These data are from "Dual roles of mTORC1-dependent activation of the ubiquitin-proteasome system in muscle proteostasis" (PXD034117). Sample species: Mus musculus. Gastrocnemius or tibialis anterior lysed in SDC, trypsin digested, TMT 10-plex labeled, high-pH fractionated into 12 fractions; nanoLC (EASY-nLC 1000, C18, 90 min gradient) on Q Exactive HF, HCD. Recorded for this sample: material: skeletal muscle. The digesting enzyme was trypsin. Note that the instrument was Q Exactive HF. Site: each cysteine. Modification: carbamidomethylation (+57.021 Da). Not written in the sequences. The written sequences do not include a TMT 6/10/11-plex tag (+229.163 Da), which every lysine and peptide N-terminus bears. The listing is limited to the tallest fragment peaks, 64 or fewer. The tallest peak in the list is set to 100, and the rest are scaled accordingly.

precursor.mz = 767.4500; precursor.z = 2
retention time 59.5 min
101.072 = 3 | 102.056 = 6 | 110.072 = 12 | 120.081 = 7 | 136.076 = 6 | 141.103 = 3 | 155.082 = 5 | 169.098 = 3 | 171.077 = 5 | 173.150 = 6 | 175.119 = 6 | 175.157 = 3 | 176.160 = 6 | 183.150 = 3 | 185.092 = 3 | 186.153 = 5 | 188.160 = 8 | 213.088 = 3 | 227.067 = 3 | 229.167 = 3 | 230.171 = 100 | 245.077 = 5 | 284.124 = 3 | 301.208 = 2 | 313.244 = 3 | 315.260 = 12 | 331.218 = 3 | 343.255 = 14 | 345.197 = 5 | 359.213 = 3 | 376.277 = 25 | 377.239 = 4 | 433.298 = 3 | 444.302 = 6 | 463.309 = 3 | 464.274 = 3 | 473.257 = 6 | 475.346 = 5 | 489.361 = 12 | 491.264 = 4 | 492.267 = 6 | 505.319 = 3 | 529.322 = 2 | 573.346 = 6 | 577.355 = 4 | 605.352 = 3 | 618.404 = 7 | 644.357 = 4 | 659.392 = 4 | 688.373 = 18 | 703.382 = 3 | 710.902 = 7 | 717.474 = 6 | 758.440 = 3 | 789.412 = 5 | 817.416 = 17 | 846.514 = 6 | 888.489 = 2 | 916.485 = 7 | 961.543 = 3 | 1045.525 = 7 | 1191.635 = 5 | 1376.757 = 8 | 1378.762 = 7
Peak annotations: 489.361: y2 +KL, 618.404: y3 +E, 717.474: y4 +V, 846.514: y5 +E, 961.543: y6 +D, 1191.635: y8 +TE, 343.255: b1 +L, 444.302: b2 +T, 573.346: b3 +E, 688.373: b4 +D, 817.416: b5 +E, 916.485: b6 +V, 1045.525: b7 +E, 315.260: a1, 888.489: a6, 758.440: prec-H2O 2+, 102.056: E immonium, 230.171: whole tag
Assignment: LTEDEVEKL
Probability correct: 0.99
Alternative assignments: n/a
Mods: only the fixed ones
Molecular formula: C62[13C]8H118N12[15N]2O23
Theoretical neutral mass: 1532.8703 Da
Precursor error: +9.8 ppm
Matched intensity: 52%
Backbone bonds with an ion: 7 of 8
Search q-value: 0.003
Protein's organism: Mus musculus
Neutral mass: 1532.885 Da